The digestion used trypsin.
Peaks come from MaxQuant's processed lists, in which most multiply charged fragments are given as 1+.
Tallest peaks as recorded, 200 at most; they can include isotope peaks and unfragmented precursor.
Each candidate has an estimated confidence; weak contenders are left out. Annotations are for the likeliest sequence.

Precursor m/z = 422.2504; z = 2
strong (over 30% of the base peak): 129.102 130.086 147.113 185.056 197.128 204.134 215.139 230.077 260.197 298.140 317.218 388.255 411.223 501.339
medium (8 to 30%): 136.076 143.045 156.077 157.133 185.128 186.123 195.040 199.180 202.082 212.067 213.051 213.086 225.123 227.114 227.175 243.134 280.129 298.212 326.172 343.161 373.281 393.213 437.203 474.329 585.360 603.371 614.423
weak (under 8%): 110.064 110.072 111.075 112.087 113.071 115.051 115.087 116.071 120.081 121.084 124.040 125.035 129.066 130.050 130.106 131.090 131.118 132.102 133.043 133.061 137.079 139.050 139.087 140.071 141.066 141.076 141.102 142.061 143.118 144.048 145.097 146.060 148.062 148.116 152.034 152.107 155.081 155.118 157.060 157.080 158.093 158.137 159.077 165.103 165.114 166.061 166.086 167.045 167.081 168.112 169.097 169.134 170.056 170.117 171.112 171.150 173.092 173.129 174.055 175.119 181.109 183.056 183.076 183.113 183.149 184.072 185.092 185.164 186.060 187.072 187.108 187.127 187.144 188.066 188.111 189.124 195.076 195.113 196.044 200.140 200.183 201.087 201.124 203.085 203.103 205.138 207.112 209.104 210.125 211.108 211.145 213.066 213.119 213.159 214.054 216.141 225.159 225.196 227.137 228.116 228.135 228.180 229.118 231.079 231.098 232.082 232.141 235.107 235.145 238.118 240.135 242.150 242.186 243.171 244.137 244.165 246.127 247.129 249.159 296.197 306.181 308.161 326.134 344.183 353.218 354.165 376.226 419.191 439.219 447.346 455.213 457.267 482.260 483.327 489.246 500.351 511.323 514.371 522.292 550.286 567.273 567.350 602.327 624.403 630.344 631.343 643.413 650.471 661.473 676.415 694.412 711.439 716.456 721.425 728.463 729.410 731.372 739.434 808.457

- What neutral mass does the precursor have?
  Using (m/z − 1.00728) × 2, the mass is 842.486 Da.

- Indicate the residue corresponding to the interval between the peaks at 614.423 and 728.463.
  Observed 114.040, residue mass 114.043, matched to asparagine (N).

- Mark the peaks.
  y1 +K 147.113
y2 +G 204.134
y3 +L 317.218
y4 +A 388.255
y5 +I 501.339
y6 +L 614.423
y7 +N 728.463
b2 +DN 230.077
b3 +L 343.161
y1-H2O 129.102
y1-NH3 130.086
y2-H2O 186.123
y2-NH3 187.108
y7-NH3 711.439
b2-H2O 212.067
b2-NH3 213.051
b3-NH3 326.134
b4-NH3 439.219
a2 202.082
internal LG-CO 143.118
internal IA-CO 157.133
internal LG 171.112
internal IA 185.128
internal LI-CO 199.180
internal NL-CO 200.140
internal LI 227.175
internal NL 228.135
internal ALG 242.150
internal LIA 298.212
y1-H2O iso1 130.106
y1-NH3 iso1 131.090
y1 iso1 148.116
internal IA-CO iso1 158.137
y2-H2O iso1 187.127
internal LI-CO iso1 200.183
a2 iso1 203.085
y2 iso1 205.138
internal LI iso1 228.180
b2 iso1 231.079
b2 iso2 232.082

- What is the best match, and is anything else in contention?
  DNLIALGK
Estimated confidence: very strong, 99%

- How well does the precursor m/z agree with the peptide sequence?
  Compared with the calculated m/z (422.2504), the error amounts to +0.1 ppm.